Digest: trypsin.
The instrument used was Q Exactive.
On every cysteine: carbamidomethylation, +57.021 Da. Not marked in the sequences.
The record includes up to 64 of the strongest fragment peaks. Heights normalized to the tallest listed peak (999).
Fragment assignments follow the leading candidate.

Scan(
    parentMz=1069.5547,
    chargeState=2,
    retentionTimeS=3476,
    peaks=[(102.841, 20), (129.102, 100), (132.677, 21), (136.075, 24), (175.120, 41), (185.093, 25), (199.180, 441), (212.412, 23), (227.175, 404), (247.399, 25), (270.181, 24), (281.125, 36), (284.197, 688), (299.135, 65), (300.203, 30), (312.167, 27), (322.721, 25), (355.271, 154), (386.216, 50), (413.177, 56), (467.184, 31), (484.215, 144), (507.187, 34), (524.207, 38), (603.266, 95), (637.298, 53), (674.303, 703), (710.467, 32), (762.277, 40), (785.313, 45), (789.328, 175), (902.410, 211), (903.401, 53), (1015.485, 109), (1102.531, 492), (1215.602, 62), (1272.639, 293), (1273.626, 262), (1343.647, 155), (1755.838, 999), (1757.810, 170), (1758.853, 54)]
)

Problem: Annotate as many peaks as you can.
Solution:
m/z 1755.838: y18
m/z 674.303: y7
m/z 284.197: b3
m/z 1102.531: y11
m/z 199.180: a2
m/z 227.175: b2
m/z 1272.639: y13
m/z 902.410: y9
m/z 789.328: y8
m/z 484.215: int PSNNA
m/z 1015.485: y10
m/z 603.266: y6
m/z 299.135: int PSN
m/z 1215.602: y12
m/z 413.177: int PSNN
m/z 386.216: y4
m/z 175.120: y1
m/z 281.125: int PSN-H2O
m/z 312.167: y3-NH3
m/z 185.093: int PS
m/z 270.181: int IGV

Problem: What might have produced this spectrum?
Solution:
1. IIGVPSNNAGISILDAGCGPGR	very high

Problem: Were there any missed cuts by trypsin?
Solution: Missed sites: 0.

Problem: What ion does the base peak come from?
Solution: m/z 1755.838 is assigned as y18, that is, the last 18 residues (PSNNAGISILDAGCGPGR), charge 1+.

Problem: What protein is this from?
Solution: Type 11 methyltransferase (TPE_0526, S5ZKB6, Treponema pedis), residues 40 to 61.